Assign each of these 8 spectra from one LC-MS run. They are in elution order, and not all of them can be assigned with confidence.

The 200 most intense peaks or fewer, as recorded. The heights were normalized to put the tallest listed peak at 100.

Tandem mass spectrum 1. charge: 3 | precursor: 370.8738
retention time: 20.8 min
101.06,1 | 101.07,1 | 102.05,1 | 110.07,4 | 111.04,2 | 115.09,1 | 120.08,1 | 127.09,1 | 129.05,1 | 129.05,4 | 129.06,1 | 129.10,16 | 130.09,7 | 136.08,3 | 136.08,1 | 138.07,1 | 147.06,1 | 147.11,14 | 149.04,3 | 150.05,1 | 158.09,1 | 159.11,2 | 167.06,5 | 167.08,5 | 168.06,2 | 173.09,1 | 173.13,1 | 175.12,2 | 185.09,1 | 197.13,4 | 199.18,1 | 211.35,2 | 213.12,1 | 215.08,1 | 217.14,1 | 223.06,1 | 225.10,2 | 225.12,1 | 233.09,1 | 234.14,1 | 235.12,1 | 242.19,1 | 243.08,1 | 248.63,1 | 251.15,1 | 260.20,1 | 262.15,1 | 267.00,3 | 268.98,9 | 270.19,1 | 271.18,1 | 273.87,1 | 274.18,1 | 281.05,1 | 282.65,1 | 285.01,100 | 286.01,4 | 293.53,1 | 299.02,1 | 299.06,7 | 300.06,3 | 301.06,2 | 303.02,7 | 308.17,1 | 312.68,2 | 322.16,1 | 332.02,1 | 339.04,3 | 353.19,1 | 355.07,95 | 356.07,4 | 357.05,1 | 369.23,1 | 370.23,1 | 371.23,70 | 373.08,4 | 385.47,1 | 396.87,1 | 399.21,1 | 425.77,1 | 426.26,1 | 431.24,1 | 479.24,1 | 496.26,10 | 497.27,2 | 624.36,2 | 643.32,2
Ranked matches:
#1 EMLLKPHSR 90%
PTMs: none; Explained intensity: 7%
Fragment assignments:
* 102.05 = a1
* 110.07 = imm(H)
* 158.09 = y1-NH3
* 175.12 = y1
* 233.09 = a2
* 243.08 = b2-H2O
* 248.63 = y4 2+
* 262.15 = y2
* 312.68 = y5 2+
* 369.23 = y6 2+
* 399.21 = y3
* 425.77 = y7 2+
* 426.26 = y7 2+ 13C
* 479.24 = y4-NH3
* 496.26 = y4
* 497.27 = y4 13C
* 624.36 = y5

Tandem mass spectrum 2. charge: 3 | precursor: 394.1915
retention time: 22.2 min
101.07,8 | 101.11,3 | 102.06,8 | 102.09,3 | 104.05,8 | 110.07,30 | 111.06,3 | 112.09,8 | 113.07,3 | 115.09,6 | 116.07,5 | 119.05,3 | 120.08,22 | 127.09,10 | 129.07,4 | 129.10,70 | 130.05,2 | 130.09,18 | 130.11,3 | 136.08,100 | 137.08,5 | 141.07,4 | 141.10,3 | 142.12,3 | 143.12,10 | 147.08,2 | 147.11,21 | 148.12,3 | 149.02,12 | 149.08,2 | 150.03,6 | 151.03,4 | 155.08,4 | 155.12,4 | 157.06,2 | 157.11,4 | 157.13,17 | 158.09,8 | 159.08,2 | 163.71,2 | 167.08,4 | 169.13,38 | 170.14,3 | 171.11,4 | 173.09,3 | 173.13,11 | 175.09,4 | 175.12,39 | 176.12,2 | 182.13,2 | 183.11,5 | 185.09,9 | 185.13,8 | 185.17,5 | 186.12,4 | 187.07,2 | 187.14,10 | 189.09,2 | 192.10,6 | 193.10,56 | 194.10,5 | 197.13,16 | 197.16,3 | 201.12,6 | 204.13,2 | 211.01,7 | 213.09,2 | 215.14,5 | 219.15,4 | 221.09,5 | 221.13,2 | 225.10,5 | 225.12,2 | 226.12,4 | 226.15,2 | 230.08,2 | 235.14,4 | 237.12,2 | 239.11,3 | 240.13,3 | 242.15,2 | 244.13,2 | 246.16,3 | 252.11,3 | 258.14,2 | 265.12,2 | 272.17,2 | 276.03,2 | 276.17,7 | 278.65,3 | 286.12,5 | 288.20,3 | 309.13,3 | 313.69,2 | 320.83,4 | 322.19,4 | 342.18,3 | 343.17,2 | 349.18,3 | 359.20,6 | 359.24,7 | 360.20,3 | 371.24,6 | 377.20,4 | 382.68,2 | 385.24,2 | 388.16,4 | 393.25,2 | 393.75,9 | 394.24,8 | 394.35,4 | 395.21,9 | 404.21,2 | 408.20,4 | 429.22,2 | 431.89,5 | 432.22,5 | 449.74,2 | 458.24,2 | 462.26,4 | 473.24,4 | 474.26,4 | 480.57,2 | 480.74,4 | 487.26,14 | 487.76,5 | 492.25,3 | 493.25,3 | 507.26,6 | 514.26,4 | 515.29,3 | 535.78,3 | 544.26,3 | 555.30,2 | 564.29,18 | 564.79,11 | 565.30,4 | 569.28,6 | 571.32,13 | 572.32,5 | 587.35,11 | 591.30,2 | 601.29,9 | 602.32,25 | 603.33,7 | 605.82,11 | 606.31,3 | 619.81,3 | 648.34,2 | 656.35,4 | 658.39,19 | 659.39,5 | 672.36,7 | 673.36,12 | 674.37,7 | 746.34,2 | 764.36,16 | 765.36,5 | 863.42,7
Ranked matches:
#1 GYPVYSHTEK 99%
PTMs: none; Explained intensity: 34%
Fragment assignments:
* 101.11 = imm(K)
* 102.06 = imm(E)
* 110.07 = imm(H)
* 129.10 = y1-H2O
* 130.09 = y1-NH3
* 130.11 = y1-H2O 13C
* 136.08 = imm(Y)
* 137.08 = imm(Y) 13C
* 147.11 = y1
* 148.12 = y1 13C
* 193.10 = a2
* 194.10 = a2 13C
* 221.09 = b2
* 258.14 = y2-H2O
* 320.83 = y8 3+
* 377.20 = y3
* 382.68 = y6 2+
* 388.16 = internal YSH
* 432.22 = y7 2+
* 480.74 = y8 2+
* 514.26 = y4
* 601.29 = y5
* 746.34 = y6-H2O
* 764.36 = y6
* 765.36 = y6 13C
* 863.42 = y7

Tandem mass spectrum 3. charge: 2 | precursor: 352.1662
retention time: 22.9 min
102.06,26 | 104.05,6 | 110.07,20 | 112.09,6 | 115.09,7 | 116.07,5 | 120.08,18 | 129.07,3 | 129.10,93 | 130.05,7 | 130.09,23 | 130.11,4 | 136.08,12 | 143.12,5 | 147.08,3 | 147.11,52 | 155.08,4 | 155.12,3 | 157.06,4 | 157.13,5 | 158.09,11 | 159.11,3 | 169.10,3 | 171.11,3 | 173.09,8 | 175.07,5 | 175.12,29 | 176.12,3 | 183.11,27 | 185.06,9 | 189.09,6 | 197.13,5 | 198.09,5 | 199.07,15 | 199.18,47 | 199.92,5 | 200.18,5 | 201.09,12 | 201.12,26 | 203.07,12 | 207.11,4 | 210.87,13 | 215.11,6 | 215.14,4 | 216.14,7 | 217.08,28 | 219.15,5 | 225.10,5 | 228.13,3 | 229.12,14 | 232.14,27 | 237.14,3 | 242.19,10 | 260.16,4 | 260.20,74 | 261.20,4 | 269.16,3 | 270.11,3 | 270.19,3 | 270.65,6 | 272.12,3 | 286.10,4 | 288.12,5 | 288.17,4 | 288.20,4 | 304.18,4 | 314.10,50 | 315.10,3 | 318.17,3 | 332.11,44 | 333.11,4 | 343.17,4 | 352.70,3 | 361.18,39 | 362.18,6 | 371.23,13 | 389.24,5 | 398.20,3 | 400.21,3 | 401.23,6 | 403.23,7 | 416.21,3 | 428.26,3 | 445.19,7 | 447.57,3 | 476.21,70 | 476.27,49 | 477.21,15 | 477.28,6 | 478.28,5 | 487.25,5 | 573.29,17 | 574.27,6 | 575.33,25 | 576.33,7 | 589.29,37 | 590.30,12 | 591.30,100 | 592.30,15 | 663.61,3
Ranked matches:
#1 ESAPGDK 90%
PTMs: none; Explained intensity: 19%
Fragment assignments:
* 102.06 = a1
* 129.10 = y1-H2O
* 130.09 = y1-NH3
* 130.11 = y1-H2O 13C
* 147.11 = y1
* 189.09 = a2
* 199.07 = b2-H2O
* 217.08 = b2
* 270.11 = b3-H2O
* 288.12 = b3
* 398.20 = y4-H2O
* 416.21 = y4
* 487.25 = y5

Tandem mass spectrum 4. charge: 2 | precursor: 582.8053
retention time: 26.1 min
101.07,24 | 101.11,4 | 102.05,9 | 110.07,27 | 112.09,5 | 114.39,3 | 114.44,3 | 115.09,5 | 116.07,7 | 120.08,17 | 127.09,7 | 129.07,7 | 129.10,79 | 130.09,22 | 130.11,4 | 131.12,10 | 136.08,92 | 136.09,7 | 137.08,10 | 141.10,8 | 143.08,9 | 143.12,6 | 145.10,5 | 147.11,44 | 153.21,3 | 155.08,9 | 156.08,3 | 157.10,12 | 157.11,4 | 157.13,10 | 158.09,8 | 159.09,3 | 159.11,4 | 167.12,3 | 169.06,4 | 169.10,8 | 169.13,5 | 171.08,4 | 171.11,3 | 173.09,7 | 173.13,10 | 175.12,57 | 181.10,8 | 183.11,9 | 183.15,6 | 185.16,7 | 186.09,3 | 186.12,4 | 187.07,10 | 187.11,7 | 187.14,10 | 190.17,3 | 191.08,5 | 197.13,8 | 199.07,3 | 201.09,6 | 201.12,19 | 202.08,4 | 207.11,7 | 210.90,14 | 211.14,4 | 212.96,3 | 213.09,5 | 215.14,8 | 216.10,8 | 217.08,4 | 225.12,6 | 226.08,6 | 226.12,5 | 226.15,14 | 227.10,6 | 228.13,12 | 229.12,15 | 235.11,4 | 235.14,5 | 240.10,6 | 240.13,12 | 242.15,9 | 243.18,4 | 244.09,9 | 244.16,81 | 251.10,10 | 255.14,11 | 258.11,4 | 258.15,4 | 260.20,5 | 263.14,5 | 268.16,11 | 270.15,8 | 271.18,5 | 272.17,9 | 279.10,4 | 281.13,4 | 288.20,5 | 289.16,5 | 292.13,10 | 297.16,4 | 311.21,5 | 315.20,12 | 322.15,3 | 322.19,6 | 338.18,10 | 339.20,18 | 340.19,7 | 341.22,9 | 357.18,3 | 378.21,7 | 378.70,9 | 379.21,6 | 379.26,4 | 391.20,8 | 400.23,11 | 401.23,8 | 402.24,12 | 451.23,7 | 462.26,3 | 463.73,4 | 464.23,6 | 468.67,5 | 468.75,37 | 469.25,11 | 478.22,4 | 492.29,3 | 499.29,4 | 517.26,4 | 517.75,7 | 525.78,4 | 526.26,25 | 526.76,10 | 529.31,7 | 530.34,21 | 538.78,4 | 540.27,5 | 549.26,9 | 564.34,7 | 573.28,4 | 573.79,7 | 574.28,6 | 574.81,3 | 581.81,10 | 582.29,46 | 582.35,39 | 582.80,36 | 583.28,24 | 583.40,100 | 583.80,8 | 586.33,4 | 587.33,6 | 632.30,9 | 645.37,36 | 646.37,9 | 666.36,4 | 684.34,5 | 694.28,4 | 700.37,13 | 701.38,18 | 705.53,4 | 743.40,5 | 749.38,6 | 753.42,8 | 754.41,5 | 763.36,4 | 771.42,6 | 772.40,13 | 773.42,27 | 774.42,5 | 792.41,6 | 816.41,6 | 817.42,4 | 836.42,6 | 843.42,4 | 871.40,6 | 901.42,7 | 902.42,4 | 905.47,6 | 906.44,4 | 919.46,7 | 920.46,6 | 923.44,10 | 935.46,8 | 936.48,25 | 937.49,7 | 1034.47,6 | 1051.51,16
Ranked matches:
#1 IDYQDKLNR 99%
PTMs: none; Explained intensity: 28%
Fragment assignments:
* 101.07 = imm(Q)
* 101.11 = imm(K)
* 112.09 = imm(R-NH3)
* 136.08 = imm(Y)
* 137.08 = imm(Y) 13C
* 157.11 = y1-H2O
* 158.09 = y1-NH3
* 175.12 = y1
* 201.12 = a2
* 229.12 = b2
* 289.16 = y2
* 378.21 = y6-H2O 2+
* 378.70 = y6-NH3 2+
* 379.21 = y6-NH3 2+ 13C
* 402.24 = y3
* 468.75 = y7 2+
* 469.25 = y7 2+ 13C
* 517.75 = y8-NH3 2+
* 526.26 = y8 2+
* 526.76 = y8 2+ 13C
* 530.34 = y4
* 582.80 = precursor 2+
* 645.37 = y5
* 646.37 = y5 13C
* 763.36 = b6
* 773.42 = y6
* 774.42 = y6 13C
* 919.46 = y7-NH3
* 936.48 = y7
* 937.49 = y7 13C
* 1051.51 = y8

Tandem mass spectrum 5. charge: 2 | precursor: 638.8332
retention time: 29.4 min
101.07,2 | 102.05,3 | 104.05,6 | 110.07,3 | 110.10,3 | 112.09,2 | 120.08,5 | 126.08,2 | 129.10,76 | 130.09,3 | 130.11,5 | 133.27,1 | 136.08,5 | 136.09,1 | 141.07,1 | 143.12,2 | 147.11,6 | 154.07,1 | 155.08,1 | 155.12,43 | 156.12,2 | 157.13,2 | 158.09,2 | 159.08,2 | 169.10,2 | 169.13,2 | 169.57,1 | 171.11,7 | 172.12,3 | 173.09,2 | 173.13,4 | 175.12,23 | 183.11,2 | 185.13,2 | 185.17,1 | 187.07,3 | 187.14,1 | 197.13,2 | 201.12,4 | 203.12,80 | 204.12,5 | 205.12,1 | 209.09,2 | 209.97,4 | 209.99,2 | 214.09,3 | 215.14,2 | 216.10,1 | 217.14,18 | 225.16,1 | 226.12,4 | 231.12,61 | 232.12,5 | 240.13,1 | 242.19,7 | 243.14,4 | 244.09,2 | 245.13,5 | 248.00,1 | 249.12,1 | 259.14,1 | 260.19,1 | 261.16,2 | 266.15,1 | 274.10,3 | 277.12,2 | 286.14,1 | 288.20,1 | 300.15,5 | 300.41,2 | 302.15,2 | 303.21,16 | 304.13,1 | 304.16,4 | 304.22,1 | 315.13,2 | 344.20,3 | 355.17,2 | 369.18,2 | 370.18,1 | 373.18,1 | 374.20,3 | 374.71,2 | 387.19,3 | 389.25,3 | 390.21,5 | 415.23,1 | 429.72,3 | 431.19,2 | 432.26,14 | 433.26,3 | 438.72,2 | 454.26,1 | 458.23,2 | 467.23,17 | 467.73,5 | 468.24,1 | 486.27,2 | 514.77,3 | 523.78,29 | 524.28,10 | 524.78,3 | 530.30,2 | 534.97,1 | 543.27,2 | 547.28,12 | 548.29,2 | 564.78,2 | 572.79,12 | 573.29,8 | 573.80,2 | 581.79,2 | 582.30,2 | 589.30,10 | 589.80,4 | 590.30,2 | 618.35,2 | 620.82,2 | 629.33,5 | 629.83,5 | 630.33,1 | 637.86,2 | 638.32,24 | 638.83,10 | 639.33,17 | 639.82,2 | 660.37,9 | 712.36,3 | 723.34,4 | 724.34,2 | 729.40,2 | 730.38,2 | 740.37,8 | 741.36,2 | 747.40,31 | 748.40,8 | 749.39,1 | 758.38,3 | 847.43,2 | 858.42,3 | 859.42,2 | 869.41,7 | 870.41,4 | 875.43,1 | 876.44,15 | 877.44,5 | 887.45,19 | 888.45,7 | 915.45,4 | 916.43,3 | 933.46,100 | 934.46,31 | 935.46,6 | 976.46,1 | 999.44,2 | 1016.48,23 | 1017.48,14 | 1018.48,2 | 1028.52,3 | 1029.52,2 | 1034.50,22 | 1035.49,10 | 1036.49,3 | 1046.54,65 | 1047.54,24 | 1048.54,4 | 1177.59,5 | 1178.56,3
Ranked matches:
#1 VMIGESIDEKR 99%
PTMs: none; Explained intensity: 59%
Fragment assignments:
* 102.05 = imm(E)
* 104.05 = imm(M)
* 112.09 = imm(R-NH3)
* 143.12 = internal IG-CO
* 158.09 = y1-NH3
* 159.08 = internal GE-CO
* 171.11 = internal IG
* 173.13 = internal SI-CO
* 175.12 = y1
* 183.11 = internal SI-H2O
* 187.07 = internal GE
* 201.12 = internal SI
* 203.12 = a2
* 204.12 = a2 13C
* 217.14 = internal MI-CO
* 231.12 = b2
* 232.12 = b2 13C
* 245.13 = internal MI
* 274.10 = internal GES
* 300.15 = internal IGE
* 302.15 = internal MIG
* 303.21 = y2
* 304.22 = y2 13C
* 344.20 = b3
* 374.20 = y6 2+
* 374.71 = y6 2+ 13C
* 387.19 = internal IGES
* 415.23 = y3-NH3
* 429.72 = y7-H2O 2+
* 431.19 = internal MIGE
* 432.26 = y3
* 433.26 = y3 13C
* 438.72 = y7 2+
* 458.23 = y8-H2O 2+
* 467.23 = y8 2+
* 467.73 = y8 2+ 13C
* 514.77 = y9-H2O 2+
* 523.78 = y9 2+
* 524.28 = y9 2+ 13C
* 524.78 = y9 2+ 13C2
* 547.28 = y4
* 548.29 = y4 13C
* 589.30 = y10 2+
* 589.80 = y10 2+ 13C
* 590.30 = y10 2+ 13C2
* 638.83 = precursor 2+
* 660.37 = y5
* 730.38 = b7
* 747.40 = y6
* 748.40 = y6 13C
* 858.42 = y7-H2O
* 859.42 = y7-H2O 13C
* 876.44 = y7
* 877.44 = y7 13C
* 915.45 = y8-H2O
* 916.43 = y8-NH3
* 933.46 = y8
* 934.46 = y8 13C
* 935.46 = y8 13C2
* 1046.54 = y9
* 1047.54 = y9 13C
* 1048.54 = y9 13C2
* 1177.59 = y10

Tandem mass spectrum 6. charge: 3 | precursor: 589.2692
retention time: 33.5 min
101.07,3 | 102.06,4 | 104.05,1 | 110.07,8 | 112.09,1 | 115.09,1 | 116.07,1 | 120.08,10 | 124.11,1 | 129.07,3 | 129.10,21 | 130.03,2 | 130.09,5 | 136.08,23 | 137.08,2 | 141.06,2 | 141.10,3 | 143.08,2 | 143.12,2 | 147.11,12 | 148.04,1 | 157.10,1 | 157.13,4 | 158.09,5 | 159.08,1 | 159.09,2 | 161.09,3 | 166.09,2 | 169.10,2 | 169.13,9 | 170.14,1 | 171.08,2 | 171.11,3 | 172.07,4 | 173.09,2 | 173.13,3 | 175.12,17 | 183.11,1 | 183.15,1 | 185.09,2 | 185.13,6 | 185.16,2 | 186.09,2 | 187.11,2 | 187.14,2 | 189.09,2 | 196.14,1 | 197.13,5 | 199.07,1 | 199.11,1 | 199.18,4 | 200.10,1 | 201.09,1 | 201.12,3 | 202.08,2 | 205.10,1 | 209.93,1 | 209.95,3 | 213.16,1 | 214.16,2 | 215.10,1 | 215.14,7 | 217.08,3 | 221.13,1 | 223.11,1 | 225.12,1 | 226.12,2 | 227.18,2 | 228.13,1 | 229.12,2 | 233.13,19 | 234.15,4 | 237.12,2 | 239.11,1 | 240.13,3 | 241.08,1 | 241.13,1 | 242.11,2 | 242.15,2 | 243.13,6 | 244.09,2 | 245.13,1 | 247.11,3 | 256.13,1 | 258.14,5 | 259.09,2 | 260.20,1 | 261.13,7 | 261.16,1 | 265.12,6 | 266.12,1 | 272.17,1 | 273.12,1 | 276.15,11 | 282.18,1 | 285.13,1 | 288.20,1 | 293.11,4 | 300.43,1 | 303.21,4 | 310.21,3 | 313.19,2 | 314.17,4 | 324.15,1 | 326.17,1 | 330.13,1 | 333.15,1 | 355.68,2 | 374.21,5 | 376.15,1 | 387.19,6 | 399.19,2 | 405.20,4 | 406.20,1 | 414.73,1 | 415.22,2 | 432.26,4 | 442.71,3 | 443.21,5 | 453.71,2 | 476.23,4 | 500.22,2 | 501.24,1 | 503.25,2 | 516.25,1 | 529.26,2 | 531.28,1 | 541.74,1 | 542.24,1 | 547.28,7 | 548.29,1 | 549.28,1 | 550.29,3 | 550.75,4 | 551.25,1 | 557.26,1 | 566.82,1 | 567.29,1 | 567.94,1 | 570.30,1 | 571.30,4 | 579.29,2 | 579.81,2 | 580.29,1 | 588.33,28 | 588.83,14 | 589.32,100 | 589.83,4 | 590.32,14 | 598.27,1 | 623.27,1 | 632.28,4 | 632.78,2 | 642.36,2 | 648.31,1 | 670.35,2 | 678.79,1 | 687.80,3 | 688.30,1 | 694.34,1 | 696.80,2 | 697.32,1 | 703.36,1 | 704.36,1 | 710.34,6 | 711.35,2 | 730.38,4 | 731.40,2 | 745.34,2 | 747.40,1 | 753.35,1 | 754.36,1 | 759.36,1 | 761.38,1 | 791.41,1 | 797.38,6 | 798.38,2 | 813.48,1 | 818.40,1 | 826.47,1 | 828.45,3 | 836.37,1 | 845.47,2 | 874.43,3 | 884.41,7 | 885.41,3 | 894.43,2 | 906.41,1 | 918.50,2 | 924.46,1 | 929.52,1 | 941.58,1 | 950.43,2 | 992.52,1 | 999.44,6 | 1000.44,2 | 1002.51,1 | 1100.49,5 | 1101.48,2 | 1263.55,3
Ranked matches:
#1 M[+15.9949]LLEYTDSSYDEKR 99%
PTMs: oxidation on M1; Explained intensity: 27%
Fragment assignments:
* 102.06 = imm(E)
* 104.05 = imm(M)
* 112.09 = imm(R-NH3)
* 136.08 = imm(Y)
* 137.08 = imm(Y) 13C
* 158.09 = y1-NH3
* 175.12 = y1
* 197.13 = b2-CH4SO
* 233.13 = a2
* 261.13 = b2
* 303.21 = y2
* 310.21 = b3-CH4SO
* 355.68 = y5 2+
* 374.21 = b3
* 399.19 = y6 2+
* 432.26 = y3
* 442.71 = y7 2+
* 500.22 = y8 2+
* 503.25 = b4
* 541.74 = y9-H2O 2+
* 547.28 = y4
* 548.29 = y4 13C
* 550.75 = y9 2+
* 551.25 = y9 2+ 13C
* 567.94 = precursor-CH4SO 3+
* 623.27 = y10-H2O 2+
* 632.28 = y10 2+
* 632.78 = y10 2+ 13C
* 648.31 = b5-H2O
* 687.80 = y11-H2O 2+
* 688.30 = y11-H2O 2+ 13C
* 696.80 = y11 2+
* 710.34 = y5
* 711.35 = y5 13C
* 753.35 = y12 2+
* 797.38 = y6
* 798.38 = y6 13C
* 884.41 = y7
* 885.41 = y7 13C
* 999.44 = y8
* 1000.44 = y8 13C
* 1100.49 = y9
* 1101.48 = y9 13C
* 1263.55 = y10

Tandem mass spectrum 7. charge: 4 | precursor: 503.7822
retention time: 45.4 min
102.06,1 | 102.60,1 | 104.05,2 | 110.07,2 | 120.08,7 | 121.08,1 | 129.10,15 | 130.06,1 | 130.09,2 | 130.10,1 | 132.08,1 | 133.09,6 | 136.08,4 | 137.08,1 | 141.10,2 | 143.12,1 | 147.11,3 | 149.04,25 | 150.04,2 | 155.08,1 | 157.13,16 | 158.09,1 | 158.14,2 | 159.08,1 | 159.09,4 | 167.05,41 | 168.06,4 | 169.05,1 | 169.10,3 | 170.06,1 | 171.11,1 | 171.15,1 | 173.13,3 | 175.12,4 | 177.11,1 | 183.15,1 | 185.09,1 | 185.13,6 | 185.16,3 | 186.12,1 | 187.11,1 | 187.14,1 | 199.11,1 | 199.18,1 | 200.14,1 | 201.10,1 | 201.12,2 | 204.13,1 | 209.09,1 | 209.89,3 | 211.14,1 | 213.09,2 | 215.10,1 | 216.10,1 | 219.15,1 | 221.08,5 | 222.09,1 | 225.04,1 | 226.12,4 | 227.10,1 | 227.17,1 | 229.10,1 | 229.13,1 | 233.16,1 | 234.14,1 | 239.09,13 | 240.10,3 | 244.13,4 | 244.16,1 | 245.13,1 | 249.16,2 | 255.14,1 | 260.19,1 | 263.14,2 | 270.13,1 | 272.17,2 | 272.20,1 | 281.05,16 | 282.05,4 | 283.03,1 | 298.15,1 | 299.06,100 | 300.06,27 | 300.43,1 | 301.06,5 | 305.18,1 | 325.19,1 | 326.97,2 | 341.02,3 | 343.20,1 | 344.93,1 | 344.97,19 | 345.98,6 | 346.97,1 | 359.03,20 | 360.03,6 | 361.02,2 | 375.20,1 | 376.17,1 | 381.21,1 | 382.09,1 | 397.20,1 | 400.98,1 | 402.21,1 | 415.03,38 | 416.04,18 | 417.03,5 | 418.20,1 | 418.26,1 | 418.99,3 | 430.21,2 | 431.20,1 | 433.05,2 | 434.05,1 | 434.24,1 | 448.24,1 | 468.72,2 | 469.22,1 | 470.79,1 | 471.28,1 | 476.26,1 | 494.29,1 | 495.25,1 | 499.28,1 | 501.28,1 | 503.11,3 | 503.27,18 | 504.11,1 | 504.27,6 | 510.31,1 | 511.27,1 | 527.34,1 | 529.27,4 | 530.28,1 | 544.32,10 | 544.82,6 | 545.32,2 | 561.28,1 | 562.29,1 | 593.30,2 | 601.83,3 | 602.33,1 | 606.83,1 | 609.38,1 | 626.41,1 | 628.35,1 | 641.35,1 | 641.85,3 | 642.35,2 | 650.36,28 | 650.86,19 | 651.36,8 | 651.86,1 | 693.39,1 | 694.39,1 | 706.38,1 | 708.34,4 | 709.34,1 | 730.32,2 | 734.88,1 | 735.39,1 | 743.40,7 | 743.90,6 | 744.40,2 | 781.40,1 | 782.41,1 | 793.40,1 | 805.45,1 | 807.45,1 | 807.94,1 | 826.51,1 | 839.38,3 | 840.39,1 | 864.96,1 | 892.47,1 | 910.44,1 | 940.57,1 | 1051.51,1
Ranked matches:
#1 ALVDKWPDFNTVVVRPR 99%
PTMs: none; Explained intensity: 19%
Fragment assignments:
* 120.08 = imm(F)
* 121.08 = imm(F) 13C
* 157.13 = a2
* 158.09 = y1-NH3
* 158.14 = a2 13C
* 159.09 = imm(W)
* 175.12 = y1
* 185.13 = b2
* 255.14 = y2-NH3
* 272.17 = y2
* 381.21 = b4-H2O
* 470.79 = y8 2+
* 499.28 = precursor-H2O 4+
* 510.31 = y4-NH3
* 527.34 = y4
* 544.32 = y9 2+
* 544.82 = y9 2+ 13C
* 545.32 = y9 2+ 13C2
* 601.83 = y10 2+
* 602.33 = y10 2+ 13C
* 609.38 = y5-NH3
* 626.41 = y5
* 641.35 = y11-H2O 2+
* 641.85 = y11-NH3 2+
* 642.35 = y11-NH3 2+ 13C
* 650.36 = y11 2+
* 650.86 = y11 2+ 13C
* 651.36 = y11 2+ 13C2
* 651.86 = y11 2+ 13C3
* 734.88 = b13-NH3 2+
* 735.39 = b13-NH3 2+ 13C
* 807.45 = y13 2+
* 864.96 = y14 2+
* 940.57 = y8

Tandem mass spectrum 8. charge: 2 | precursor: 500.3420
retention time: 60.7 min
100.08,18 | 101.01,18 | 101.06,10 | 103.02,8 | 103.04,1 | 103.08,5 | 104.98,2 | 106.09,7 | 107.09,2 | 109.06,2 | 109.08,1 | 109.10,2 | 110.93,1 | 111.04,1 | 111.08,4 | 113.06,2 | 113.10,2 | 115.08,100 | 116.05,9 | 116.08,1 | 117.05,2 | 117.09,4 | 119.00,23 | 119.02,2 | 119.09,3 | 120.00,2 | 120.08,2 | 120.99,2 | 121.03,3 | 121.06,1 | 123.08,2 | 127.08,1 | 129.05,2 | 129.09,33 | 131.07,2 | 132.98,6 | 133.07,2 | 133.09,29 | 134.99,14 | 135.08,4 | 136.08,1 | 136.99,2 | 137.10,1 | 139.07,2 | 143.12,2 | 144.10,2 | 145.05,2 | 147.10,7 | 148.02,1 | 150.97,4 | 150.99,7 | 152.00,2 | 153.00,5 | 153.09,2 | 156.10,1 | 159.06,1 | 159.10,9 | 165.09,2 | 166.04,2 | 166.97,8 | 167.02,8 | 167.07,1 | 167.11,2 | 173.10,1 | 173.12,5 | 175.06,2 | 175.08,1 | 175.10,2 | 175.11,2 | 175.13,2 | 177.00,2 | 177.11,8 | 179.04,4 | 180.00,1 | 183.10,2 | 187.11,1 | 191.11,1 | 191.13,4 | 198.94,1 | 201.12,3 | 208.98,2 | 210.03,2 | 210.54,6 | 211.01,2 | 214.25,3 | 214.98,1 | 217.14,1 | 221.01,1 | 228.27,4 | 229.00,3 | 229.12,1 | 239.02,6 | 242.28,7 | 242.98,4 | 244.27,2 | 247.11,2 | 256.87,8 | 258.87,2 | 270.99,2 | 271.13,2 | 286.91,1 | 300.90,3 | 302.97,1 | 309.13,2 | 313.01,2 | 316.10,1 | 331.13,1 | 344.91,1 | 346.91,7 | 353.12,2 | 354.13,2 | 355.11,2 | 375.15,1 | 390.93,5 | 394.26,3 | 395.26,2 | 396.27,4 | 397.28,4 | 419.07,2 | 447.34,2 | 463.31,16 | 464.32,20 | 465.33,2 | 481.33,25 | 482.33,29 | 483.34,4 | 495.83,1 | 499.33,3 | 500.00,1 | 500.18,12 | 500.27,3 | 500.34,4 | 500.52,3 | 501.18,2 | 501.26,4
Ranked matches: none found

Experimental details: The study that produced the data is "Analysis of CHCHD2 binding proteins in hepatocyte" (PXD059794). Origin (species): Mus musculus. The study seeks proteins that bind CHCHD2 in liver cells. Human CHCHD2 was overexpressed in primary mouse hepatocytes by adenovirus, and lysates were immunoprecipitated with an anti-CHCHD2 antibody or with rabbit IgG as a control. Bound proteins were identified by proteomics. Conditions of this sample: material: primary hepatocytes; genotype: overexpression of human CHCHD2 (adenovirus); extract: co-immunoprecipitation eluate. The protease here was trypsin. The mass spectrometer was Q Exactive HF.